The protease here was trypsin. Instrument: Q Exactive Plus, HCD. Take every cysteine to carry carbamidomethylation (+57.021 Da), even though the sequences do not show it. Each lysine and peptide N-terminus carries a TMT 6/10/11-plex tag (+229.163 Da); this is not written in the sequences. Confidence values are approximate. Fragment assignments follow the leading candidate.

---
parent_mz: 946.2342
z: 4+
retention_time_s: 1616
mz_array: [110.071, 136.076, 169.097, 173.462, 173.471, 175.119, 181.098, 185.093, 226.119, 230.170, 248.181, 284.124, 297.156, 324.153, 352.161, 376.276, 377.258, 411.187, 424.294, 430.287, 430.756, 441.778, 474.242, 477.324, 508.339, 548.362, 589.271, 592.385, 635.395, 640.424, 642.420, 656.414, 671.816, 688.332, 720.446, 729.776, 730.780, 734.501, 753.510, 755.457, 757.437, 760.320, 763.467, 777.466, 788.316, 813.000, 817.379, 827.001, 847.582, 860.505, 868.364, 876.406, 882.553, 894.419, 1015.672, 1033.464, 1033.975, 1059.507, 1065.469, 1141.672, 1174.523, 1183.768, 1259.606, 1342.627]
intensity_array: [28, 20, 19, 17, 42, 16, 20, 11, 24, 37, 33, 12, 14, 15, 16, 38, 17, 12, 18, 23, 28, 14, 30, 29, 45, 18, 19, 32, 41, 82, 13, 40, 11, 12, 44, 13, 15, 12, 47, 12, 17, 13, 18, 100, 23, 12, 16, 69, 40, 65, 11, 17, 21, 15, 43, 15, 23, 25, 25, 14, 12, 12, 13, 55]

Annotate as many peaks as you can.
b10 2+ at 777.466, b11 2+ at 827.001, y12 at 1342.627, b5 2+ at 508.339, b9 2+ at 720.446, b5 at 1015.672, b8 2+ at 656.414, b3 at 847.582, whole tag at 230.170, b7 2+ at 592.385, y4 at 474.242, y9 at 1059.507, y19 2+ at 1065.469, y19-CH4SO 2+ M+1 at 1033.975, int(PA) at 169.097, y5 at 589.271, b3 2+ at 424.294, y1 at 175.119, y7 at 817.379, y19-CH4SO 2+ at 1033.464, int(PPE) at 324.153, int(PAQ) at 297.156, b7 at 1183.768, int(PPES) at 411.187, y6 at 688.332, int(PAD) at 284.124, b2 at 734.501, y12 2+ at 671.816

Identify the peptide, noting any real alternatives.
1) KFLPAPAQQNVPPESM[Oxidation]TEPADLEEVDNANR [firm, 99%]

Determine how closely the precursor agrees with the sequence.
The m/z calculates to 946.2331, so the error is +1.1 ppm.

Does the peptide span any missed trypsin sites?
Count: 1. Location: after K1.

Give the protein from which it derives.
Mitochondrial protein import protein mas5-like protein (CTHT_0067190, G0SGQ5, Chaetomium thermophilum), residues 360 to 389.